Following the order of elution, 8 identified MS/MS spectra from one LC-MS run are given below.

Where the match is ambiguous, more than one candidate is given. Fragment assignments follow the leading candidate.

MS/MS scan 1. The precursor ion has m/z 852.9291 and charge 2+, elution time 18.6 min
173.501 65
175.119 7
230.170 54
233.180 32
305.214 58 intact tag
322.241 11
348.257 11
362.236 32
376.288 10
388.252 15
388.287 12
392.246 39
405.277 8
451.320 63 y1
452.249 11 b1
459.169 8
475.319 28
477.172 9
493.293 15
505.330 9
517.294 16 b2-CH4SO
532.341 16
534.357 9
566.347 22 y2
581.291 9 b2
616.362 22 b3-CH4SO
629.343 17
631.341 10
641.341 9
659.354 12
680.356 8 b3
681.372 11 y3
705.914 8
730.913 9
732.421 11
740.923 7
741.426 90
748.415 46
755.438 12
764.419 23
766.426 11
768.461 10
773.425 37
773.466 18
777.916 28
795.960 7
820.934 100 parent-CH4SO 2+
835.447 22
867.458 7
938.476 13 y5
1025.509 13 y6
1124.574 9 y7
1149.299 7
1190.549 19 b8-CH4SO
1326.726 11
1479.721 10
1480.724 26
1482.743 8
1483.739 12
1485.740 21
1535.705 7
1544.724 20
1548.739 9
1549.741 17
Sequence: [TMTpro]-M[Oxidation]EVSQEDDK[TMTpro] - high

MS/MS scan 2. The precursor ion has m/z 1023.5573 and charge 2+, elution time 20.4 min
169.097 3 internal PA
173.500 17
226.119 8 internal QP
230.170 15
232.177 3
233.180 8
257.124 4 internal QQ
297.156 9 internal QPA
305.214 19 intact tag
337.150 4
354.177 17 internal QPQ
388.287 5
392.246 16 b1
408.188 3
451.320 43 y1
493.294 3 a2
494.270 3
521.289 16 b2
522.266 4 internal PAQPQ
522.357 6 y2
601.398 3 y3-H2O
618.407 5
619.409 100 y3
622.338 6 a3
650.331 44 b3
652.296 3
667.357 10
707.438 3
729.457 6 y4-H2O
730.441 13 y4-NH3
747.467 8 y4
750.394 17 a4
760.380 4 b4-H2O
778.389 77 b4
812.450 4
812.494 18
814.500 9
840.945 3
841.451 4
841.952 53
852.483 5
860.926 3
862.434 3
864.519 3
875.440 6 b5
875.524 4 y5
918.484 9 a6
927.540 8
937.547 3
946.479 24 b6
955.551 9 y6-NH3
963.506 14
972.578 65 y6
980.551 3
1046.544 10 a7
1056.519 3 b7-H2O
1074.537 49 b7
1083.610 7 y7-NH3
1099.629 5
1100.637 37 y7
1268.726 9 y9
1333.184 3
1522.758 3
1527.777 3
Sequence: [TMTpro]-SEEQPAQPQQPAK[TMTpro] - very high

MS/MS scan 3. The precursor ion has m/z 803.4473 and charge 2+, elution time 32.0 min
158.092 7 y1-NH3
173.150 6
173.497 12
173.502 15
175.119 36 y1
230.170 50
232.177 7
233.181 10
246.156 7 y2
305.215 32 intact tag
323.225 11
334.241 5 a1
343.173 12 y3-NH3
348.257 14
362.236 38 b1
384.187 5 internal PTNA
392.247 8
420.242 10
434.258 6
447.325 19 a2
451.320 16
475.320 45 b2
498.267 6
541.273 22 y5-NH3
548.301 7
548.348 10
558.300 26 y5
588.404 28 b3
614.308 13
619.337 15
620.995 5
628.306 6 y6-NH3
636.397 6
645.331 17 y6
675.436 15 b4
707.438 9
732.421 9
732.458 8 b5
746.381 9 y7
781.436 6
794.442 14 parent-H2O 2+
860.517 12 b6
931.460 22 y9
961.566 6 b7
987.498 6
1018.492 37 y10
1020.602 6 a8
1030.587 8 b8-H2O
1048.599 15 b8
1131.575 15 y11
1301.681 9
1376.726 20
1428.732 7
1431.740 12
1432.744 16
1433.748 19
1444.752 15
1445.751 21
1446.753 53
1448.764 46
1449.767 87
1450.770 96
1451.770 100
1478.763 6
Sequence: [TMTpro]-GLLSGQTSPTNAR - very high

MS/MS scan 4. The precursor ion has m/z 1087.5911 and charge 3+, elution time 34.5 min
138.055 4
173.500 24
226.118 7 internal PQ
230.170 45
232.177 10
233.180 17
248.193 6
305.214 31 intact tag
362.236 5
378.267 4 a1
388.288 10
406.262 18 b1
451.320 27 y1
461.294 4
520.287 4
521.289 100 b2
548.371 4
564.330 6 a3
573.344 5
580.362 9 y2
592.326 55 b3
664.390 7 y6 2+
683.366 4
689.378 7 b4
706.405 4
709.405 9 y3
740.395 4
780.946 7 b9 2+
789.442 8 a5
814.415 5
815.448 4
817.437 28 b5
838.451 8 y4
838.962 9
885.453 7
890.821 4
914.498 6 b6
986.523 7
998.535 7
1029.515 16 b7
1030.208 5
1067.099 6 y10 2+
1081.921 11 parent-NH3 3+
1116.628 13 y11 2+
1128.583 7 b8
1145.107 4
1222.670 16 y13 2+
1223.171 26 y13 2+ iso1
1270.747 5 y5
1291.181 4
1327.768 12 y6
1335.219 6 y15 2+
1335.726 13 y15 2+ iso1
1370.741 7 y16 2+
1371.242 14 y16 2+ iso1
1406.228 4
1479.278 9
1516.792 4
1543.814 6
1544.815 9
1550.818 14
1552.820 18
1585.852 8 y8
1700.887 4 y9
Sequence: [TMTpro]-TDAPQPDVK[TMTpro]DEEGK[TMTpro]EEEK[TMTpro] - very high

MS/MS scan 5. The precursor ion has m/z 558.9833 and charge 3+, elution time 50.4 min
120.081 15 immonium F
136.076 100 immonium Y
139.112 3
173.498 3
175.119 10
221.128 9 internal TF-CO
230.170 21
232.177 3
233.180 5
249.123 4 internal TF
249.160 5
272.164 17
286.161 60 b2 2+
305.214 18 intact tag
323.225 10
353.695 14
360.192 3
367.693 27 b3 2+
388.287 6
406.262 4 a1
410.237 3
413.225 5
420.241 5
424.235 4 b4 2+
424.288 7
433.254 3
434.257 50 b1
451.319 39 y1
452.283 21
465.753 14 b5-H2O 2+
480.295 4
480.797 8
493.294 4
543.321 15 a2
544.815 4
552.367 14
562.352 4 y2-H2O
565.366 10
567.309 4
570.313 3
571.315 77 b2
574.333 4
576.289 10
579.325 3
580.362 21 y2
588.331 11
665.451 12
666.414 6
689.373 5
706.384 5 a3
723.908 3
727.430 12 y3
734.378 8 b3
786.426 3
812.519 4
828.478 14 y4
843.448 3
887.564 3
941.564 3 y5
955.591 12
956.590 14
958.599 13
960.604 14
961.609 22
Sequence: [TMTpro]-EHYLTFEK[TMTpro] - very high

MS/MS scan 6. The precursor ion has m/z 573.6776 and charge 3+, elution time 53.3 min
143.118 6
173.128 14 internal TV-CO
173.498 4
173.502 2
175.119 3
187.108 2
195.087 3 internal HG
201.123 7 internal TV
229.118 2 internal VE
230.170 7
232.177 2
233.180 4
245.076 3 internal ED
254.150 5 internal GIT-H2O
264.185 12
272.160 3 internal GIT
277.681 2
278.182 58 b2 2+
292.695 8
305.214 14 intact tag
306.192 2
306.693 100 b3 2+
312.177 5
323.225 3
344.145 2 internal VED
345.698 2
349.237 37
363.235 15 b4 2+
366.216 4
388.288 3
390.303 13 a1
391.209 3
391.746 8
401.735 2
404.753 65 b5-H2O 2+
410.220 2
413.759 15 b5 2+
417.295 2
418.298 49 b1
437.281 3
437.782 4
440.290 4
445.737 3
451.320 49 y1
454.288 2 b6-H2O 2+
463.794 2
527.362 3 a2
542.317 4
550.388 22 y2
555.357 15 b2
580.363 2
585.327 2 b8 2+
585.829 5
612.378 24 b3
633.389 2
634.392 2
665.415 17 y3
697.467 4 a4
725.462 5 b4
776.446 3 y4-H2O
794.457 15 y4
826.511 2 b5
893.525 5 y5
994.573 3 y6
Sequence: [TMTpro]-IHGITVEDVK[TMTpro] - high

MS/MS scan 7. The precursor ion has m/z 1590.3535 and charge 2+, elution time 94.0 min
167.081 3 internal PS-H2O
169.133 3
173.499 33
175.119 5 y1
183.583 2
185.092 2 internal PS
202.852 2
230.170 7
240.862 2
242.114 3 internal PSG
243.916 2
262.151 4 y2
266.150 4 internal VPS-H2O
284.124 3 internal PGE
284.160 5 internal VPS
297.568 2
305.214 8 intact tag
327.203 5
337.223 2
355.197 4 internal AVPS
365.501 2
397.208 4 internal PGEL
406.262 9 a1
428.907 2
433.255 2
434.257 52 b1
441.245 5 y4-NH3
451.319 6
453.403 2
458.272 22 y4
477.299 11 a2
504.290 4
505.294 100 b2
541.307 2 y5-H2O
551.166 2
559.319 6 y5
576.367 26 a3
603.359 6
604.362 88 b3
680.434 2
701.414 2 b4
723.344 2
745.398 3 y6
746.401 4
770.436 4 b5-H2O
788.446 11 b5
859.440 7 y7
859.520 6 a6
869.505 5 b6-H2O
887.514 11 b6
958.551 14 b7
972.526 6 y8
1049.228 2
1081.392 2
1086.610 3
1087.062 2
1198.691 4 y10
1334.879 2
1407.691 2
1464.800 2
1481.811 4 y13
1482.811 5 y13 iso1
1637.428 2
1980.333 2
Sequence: [TMTpro]-EAVPSVAPSGLSGGGGAPGELIINWTPVSR - very high

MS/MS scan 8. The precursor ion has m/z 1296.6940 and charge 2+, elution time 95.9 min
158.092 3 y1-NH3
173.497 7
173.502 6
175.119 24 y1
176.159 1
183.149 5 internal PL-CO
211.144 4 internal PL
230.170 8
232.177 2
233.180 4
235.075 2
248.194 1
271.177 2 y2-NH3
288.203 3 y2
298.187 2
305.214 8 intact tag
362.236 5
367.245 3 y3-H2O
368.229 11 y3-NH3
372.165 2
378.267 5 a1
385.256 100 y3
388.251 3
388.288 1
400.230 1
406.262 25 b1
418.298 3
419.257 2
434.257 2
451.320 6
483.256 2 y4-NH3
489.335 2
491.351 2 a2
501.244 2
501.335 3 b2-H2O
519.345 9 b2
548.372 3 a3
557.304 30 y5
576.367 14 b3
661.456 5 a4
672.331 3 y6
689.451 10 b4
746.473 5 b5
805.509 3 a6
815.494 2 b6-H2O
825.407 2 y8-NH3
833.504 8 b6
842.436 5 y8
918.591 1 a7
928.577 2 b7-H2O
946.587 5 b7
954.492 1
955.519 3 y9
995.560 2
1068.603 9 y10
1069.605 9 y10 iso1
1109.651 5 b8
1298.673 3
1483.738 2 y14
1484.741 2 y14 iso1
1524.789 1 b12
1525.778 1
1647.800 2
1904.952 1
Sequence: [TMTpro]-TLGLGSLYGENDLLGLDGDPLR - very high

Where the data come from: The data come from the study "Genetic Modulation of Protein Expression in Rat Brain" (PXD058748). The sample was taken from Rattus norvegicus. Sample details: material: whole brain. Protease: trypsin. Instrument: Orbitrap Fusion; fragmentation: HCD.